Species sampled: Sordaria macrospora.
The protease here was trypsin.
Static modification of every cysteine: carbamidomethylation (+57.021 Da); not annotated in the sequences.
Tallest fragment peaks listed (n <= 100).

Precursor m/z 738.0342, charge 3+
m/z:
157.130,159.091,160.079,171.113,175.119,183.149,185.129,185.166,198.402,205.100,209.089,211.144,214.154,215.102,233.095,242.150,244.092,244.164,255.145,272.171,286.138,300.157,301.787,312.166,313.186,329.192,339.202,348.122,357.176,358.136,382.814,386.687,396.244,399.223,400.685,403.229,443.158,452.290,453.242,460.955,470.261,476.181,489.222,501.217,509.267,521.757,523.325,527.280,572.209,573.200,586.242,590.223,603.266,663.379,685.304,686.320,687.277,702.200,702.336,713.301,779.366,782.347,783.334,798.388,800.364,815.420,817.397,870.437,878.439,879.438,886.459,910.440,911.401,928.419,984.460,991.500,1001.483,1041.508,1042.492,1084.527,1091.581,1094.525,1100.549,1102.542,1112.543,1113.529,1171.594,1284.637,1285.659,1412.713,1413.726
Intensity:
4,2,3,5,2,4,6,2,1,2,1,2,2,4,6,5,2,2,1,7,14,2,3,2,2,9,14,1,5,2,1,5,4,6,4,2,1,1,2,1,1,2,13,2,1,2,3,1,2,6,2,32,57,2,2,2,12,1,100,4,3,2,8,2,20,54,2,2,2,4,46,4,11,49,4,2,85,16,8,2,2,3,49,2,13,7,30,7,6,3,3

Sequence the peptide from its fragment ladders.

The precursor m/z of 738.0342 at charge 3+ translates to a neutral mass of 2211.081 Da.

With water plus a proton (19.018) as the starting point, the y ladder from the C-terminus reads:
y1 175.119: +156.101 = R
y2 272.171: +97.052 = P
y3 329.192: +57.021 = G
y4 489.222: +160.030 = C(+57.02)
y5 603.266: +114.044 = N
y6 702.336: +99.070 = V
y7 815.420: +113.084 = L/I
y8 886.459: +71.039 = A
y9 1001.483: +115.024 = D
y10 1100.549: +99.066 = V
y11 1171.594: +71.045 = A
Spacing between the final y ion and MH+: 1040.49 = an unassigned stretch

b-ion ladder, read starting at the N-terminus, from a single proton (1.007):
b2 233.095: +232.088 = a gap that could be M + T
b3 348.122: +115.027 = D
b4 476.181: +128.059 = Q
b5 590.223: +114.042 = N
b6 687.277: +97.054 = P
b7 800.364: +113.087 = L/I
b8 928.419: +128.055 = Q
b9 1041.508: +113.089 = L/I
b10 1112.543: +71.035 = A

What the steps support is [gap 232.088]DQNPLQLAVDALVNCGPR; they leave the rest open. Read L as L or I.

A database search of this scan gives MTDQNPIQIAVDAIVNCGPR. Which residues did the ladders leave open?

The gap of 232.088 is MT, calculated 232.088.
The peptide's calculated mass is 2211.078 Da.

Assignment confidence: secure
Interpreted peaks:
175.12  y1
272.17  y2
329.19  y3
489.22  y4
603.27  y5
702.34  y6
815.42  y7
886.46  y8
1001.48  y9
1100.55  y10
1171.59  y11
233.10  b2
348.12  b3
476.18  b4
590.22  b5
687.28  b6
800.36  b7
928.42  b8
1041.51  b9
1112.54  b10
255.15  y2-NH3
312.17  y3-NH3
586.24  y5-NH3
685.30  y6-NH3
798.39  y7-NH3
984.46  y9-NH3
572.21  b5-H2O
573.20  b5-NH3
782.35  b7-H2O
783.33  b7-NH3
911.40  b8-NH3
1094.53  b10-H2O
205.10  a2
171.11  int(AV)
183.15  int(PI-CO)
185.13  int(IA)
211.14  int(PI)
214.15  int(IQ-CO)
215.10  int(VD)
242.15  int(IQ)
244.09  int(DQ)
286.14  int(AVD)
300.16  int(DAI)
313.19  int(QIA)
339.20  int(PIQ)
357.18  int(AVDA)
358.14  int(DQN)
399.22  int(IAVD)
523.33  int(PIQIA)